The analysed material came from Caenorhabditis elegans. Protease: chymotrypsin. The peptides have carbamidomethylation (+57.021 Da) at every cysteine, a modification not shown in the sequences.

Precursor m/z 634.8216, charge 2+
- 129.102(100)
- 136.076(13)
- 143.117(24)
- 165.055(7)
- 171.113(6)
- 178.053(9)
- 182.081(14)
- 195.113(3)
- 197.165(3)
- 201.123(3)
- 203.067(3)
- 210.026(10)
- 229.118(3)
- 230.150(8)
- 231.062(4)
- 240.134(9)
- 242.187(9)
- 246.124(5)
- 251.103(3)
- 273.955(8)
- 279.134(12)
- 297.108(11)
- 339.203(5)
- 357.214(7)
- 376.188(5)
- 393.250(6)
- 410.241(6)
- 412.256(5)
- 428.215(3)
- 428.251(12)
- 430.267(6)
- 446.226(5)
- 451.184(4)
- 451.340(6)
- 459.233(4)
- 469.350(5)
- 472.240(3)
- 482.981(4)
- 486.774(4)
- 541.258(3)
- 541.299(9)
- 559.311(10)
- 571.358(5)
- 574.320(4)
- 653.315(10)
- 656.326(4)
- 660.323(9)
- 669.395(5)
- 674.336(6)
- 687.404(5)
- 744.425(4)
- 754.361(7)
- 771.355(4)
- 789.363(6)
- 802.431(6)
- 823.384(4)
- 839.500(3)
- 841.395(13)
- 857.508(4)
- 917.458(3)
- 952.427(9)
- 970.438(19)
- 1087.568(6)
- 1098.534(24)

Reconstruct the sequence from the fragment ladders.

The neutral mass calculated from the precursor m/z 634.8216 and charge 2+ is 1267.629 Da.

y series, reading in from the C-terminus, initial value water plus a proton (19.018):
y1 182.081: +163.063 = Y
y2 297.108: +115.027 = D
y 653.315: +356.207 = an unassigned stretch
y 754.361: +101.046 = T
y 841.395: +87.034 = S
y 970.438: +129.043 = E
y 1098.534: +128.096 = K
Subtracting the last y ion from MH+: 170.10 = a gap that may be A + V, or G + L/I (this step gives no order)

We read the b series from the N-terminus, starting from a proton (1.007):
b2 171.113: +170.106 = a gap that may be A + V, or G + L/I (this step gives no order)
b4 428.251: +257.138 = a gap that may be E + K, or R + T (this step gives no order)
b 744.425: +316.174 = an unassigned stretch
b 857.508: +113.083 = L/I
b 1087.568: +230.060 = a gap consistent with D + D
Remainder from the last b ion to MH+ minus water: 163.06 = Y

Across the two ladders, b 744.425 to the complement of y 653.315: 128.10 = K
Across the two ladders, b 857.508 to the complement of y 297.108: 115.03 = D

Reading, N- to C-terminus: [170.106 Da]KESTKLDDY (unresolved stretches are given as masses). Leu and Ile weigh the same, so both are written L.

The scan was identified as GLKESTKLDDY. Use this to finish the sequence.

- GL: calculated 170.106, observed 170.106
Whole peptide: calculated 1267.630 Da, measured 1267.629.

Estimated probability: 0.99
Peak labels: 136.08 -> imm. Y; 143.12 -> a2+; 171.11 -> b2+; 182.08 -> y1+; 297.11 -> y2+; 357.21 -> int KLD; 410.24 -> b4-H2O+; 428.25 -> b4+; 430.27 -> int STKL; 446.23 -> int KEST; 472.24 -> int KLDD; 486.77 -> b9++; 541.26 -> y9-NH3++; 653.32 -> y5+; 744.43 -> b7+; 754.36 -> y6+; 823.38 -> y7-H2O+; 839.50 -> b8-H2O+; 841.40 -> y7+; 857.51 -> b8+; 952.43 -> y8-H2O+; 970.44 -> y8+; 1087.57 -> b10+; 1098.53 -> y9+